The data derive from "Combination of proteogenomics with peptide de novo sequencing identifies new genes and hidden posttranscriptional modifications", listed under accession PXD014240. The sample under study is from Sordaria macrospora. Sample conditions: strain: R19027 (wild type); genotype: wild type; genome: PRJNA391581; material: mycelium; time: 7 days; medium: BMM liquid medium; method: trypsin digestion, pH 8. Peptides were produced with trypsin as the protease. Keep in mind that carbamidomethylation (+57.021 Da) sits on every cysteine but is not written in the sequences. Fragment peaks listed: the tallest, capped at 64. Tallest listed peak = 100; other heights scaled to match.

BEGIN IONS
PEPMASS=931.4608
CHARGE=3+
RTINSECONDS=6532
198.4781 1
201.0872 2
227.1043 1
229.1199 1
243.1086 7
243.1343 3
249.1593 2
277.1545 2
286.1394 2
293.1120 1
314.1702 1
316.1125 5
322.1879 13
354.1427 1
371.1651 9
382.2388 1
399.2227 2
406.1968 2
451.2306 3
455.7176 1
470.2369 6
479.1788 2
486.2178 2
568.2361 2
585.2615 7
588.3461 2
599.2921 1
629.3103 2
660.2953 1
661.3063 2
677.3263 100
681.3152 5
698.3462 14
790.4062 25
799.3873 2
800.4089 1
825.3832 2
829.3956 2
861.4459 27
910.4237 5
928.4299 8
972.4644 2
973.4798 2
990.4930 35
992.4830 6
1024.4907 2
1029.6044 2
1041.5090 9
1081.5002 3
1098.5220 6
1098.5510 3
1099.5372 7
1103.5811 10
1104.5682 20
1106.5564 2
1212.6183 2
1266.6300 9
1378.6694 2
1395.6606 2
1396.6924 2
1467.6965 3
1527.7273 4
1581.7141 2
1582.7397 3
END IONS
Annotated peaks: {"y(2) +FR": 322.19, "y(3) +E": 451.23, "y(5) +PE": 677.33, "y(6) +L": 790.41, "y(7) +A": 861.45, "y(8) +E": 990.49, "y(9) +L": 1103.58, "y(10) +Y": 1266.63, "y(11) +E": 1395.66, "y(13) +DA": 1581.71, "y(19)++": 1104.57, "b(2) +NQ": 243.11, "b(3) +Q": 371.17, "b(4) +V": 470.24, "b(5) +D": 585.26, "b(6) +I": 698.35, "b(7) +T": 799.39, "b(8) +E": 928.43, "b(9) +L": 1041.51, "b(10) +G": 1098.55, "y(5)-NH3": 660.30, "y(8)-H2O": 972.46, "y(8)-NH3": 973.48, "y(11)-NH3": 1378.67, "b(3)-NH3": 354.14, "b(5)-NH3": 568.24, "b(6)-NH3": 681.32, "b(8)-H2O": 910.42, "b(9)-NH3": 1024.49, "b(10)-NH3": 1081.50, "precursor++": 1396.69, "int(AE)": 201.09, "int(PE)": 227.10, "int(DI)": 229.12, "int(EL)": 243.13, "int(YL-CO)": 249.16, "int(YL)": 277.15, "int(GID)": 286.14, "int(EY)": 293.11, "int(LEA)": 314.17, "int(DAE)": 316.11, "int(LGID)": 399.22, "int(EYL)": 406.20, "int(DAEY)": 479.18}
Top hit: NQQVDITELGIDAEYLEALPEEFR
Est. probability: 99%
Other contenders: none found
Chemical formula: C123H190N30O44
Precursor mass error: +1.9 ppm
Cleavages seen: 19 of 23
Protein's organism: Sordaria macrospora
Residues whose order the peaks leave open: N1-Q2, D12-A13, P20-E21, F23-R24